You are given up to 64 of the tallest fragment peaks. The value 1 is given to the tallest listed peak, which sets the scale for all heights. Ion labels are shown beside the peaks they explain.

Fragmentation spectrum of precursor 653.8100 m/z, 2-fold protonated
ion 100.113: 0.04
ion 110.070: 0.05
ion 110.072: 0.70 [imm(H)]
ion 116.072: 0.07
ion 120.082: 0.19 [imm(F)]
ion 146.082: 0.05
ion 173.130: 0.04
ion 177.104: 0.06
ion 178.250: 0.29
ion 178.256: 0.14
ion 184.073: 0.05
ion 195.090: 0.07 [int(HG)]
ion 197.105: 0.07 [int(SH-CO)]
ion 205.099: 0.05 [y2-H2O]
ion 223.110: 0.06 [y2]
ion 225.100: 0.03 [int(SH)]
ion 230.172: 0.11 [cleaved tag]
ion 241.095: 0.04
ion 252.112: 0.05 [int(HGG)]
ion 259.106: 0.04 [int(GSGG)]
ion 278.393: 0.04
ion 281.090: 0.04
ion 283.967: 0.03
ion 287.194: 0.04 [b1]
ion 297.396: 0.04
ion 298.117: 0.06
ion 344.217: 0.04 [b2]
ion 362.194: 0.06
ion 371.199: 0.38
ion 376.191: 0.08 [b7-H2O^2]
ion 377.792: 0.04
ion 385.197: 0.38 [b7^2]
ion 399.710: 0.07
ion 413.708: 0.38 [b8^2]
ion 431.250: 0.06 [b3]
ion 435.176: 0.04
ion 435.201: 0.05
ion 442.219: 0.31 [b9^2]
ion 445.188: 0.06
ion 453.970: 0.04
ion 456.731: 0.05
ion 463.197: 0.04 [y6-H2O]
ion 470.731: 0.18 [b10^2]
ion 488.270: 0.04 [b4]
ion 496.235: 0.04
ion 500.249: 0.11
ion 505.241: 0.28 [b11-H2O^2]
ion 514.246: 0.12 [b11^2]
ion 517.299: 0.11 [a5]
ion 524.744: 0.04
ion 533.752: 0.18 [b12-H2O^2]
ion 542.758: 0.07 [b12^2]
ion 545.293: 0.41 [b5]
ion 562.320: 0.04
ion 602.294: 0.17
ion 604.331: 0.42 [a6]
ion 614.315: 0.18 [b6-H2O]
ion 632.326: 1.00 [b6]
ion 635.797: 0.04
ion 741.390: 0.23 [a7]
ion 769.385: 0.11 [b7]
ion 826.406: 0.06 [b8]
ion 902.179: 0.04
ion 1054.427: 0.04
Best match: [+229.1629]-GGSGGSHGGGSGFG 99%
Modified residues: a TMT 6/10/11-plex tag on the N-terminus | Calculated mass: 1305.5901 Da | Mass error: +11.8 ppm | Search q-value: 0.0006 | From protein: Keratin, type I cytoskeletal 9 (KRT9, P35527) | Organism: Homo sapiens | Peptide ends: one end was not made by the enzyme | Order taken from the database: F13-G14

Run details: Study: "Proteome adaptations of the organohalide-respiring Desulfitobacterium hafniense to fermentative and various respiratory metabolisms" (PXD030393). Organism(s): Desulfitobacterium hafniense DCB-2. Experimental condition: strain: DCB-2; material: cells; extract: OFF-Gel peptide fraction; fraction: 09. Digestion: trypsin. The peptide ions were fragmented by HCD; the mass spectrometer was Orbitrap Fusion Lumos.